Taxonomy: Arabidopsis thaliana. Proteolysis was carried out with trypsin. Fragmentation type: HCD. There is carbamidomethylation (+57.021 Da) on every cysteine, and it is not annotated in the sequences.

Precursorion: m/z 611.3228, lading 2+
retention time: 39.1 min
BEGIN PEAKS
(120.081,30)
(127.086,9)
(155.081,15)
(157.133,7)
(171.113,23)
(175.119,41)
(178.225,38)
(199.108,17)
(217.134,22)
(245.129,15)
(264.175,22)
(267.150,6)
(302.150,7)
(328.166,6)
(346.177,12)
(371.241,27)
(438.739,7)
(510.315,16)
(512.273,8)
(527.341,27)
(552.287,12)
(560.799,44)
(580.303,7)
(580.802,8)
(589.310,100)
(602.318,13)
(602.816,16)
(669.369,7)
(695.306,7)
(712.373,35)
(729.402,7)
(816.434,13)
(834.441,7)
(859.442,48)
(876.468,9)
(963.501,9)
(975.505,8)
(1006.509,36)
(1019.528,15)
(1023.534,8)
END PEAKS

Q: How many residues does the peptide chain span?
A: Peptide length = 10 residues.

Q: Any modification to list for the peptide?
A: No, there is none to report.

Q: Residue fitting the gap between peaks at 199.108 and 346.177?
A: Gap 147.069: phenylalanine (F), residue mass 147.068.

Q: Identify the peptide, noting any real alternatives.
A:
1. TPFFSDRPVR | 99%

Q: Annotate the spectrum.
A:
  175.119 y1
  371.241 y3
  527.341 y4
  729.402 y6
  876.468 y7
  438.739 y7^2
  1023.534 y8
  512.273 y8^2
  560.799 y9^2
  199.108 b2
  346.177 b3
  695.306 b6
  510.315 y4-NH3
  712.373 y6-NH3
  859.442 y7-NH3
  1006.509 y8-NH3
  552.287 y9-NH3^2
  328.166 b3-H2O
  171.113 a2
  602.318 precursor-H2O^2
  602.816 precursor-NH3^2
  217.134 int. PF-CO
  245.129 int. PF
  120.081 imm F

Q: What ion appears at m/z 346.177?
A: The peak at m/z 346.177 is the ion b3, which here means the first 3 residues (TPF), charge 1+.

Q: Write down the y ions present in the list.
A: y1, y3, y4, y6, y7, y8 and y9.